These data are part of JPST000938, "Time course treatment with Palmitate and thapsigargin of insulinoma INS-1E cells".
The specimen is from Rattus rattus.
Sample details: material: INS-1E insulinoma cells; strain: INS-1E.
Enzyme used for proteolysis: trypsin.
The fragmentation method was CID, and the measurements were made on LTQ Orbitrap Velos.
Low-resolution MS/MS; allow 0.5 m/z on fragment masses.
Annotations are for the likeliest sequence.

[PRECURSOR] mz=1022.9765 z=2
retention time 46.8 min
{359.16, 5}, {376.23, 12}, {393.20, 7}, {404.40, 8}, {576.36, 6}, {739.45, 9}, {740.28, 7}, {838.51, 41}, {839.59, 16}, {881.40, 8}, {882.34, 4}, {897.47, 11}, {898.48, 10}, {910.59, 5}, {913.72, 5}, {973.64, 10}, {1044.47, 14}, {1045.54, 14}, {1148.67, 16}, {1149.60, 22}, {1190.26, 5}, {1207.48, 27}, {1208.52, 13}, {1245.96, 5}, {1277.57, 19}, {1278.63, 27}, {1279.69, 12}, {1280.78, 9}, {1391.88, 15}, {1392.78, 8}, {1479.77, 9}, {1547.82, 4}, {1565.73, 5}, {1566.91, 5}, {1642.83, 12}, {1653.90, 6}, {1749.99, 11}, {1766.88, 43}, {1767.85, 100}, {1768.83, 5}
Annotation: 393.20 y3 +NPY, 897.47 y8, 1044.47 y9 +F, 1207.48 y10 +Y, 404.40 b1 +[iTRAQ8plex]-V, 576.36 b3 +GD, 739.45 b4 +Y, 838.51 b5 +V, 1148.67 b7 +YF, 1277.57 b8 +E, 1391.88 b9 +N, 1565.73 b11 +SS, 1766.88 b13 +SN, 1547.82 b11-H2O, 973.64 a6, 376.23 y3-NH3 or a1, 839.59 b5 M+1, 1208.52 y10 M+1, 1392.78 b9 M+1, 1566.91 b11 M+1
Assignment: [iTRAQ8plex]-VGDYVYFENSSSNPY 99%
PTMs: an iTRAQ 8-plex tag on the N-terminus
Calculated monoisotopic mass: 2043.9369 Da
Mass error: +0.8 ppm
Intensity explained: 51%
Backbone bonds with an ion: 11 of 14
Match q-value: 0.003
Observed mass: 2043.938 Da
Termini: one end was not made by the enzyme